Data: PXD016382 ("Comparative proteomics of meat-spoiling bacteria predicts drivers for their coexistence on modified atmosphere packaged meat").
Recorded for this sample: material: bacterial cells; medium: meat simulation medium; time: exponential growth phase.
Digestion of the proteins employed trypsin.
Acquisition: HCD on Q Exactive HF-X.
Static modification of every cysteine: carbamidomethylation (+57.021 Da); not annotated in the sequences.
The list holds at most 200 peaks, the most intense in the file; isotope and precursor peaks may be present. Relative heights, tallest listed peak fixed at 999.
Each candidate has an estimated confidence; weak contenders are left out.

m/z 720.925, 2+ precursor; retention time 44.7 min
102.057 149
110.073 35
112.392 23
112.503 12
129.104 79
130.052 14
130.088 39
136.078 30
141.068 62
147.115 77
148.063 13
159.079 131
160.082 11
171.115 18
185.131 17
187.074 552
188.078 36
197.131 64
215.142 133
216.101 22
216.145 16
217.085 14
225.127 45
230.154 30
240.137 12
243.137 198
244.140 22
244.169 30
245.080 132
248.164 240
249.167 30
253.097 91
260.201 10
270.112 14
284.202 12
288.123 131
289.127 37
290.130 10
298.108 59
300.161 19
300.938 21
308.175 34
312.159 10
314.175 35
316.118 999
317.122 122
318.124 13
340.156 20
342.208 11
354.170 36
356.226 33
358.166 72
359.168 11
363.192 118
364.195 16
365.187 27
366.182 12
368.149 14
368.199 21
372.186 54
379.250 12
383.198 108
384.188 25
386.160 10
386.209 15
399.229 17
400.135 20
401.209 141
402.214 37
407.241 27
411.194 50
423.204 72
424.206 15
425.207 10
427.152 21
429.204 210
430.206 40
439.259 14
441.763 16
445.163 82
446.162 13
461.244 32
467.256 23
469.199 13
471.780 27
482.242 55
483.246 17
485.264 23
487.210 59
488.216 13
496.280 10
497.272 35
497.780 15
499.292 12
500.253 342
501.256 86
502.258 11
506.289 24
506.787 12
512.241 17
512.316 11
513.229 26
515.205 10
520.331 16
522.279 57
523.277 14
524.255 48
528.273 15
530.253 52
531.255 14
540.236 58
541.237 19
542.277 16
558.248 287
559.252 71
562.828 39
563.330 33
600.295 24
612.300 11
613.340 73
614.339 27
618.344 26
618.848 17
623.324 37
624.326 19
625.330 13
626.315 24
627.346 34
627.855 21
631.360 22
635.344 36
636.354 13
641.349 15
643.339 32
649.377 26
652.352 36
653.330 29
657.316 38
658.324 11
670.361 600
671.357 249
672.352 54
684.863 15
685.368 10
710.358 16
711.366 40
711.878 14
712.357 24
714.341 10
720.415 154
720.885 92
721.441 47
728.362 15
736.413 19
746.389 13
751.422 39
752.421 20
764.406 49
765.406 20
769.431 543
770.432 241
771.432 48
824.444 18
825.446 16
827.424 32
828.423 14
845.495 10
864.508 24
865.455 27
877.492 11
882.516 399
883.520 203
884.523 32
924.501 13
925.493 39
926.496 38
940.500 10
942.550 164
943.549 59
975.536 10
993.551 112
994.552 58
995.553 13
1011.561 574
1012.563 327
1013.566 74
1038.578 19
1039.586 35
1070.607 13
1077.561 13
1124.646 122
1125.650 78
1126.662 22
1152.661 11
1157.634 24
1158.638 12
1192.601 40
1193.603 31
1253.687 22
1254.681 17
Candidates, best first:
1. IGISQPTLSQQIR | moderate
Precursor neutral mass: 1439.835 Da
What each peak is: 171.115 b2, 284.202 b3, 471.780 y8^2+, 499.292 b5, 631.360 y5, 845.495 y7, 942.550 y8, 943.549 y8 isotope, 1070.607 y9, 1157.634 y10, 1158.638 y10 isotope
Probably mixed in: TGEILTLSGQQYK (2+), giving 147.115 y1, 159.079 b2, 288.123 b3, 401.209 b4, 623.324 y5, 710.358 y6